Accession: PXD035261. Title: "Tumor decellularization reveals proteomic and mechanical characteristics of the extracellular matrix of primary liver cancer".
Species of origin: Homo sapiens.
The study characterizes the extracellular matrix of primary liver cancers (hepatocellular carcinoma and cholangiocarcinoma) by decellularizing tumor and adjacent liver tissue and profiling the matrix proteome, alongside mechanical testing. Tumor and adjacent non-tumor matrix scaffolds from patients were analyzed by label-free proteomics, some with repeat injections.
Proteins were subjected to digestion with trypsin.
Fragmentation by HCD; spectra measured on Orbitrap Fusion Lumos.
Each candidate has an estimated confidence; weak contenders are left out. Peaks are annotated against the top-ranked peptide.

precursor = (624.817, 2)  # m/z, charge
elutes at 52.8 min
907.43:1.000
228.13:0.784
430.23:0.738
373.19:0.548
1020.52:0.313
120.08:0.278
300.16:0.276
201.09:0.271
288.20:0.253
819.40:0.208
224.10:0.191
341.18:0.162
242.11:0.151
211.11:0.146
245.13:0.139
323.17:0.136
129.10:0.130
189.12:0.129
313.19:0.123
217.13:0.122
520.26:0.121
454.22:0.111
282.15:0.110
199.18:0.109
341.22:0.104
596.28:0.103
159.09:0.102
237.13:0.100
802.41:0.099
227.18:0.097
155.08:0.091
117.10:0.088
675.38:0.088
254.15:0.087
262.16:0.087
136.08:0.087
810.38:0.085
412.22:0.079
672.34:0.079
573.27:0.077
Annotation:
120.08  F immonium
189.12  y2
201.09  b2
224.10  internal-PGS-H2O
242.11  internal-PGS
282.15  b3-H2O
300.16  b3
341.18  internal-PGSV
373.19  internal-PFQ
412.22  y5-H2O
430.23  y5
520.26  internal-FPFQ
802.41  y8
819.40  b7
Best candidate: EAVFPFQPGSVA
Reliability: 85%
Modifications: none
Calculated monoisotopic mass: 1247.6186 Da
Bonds covered: 5 of 11
Taxon: Homo sapiens
Termini: one end was not made by the enzyme
Stretches of unproven order: E1-A2, P5-Q7, P8-S10, V11-A12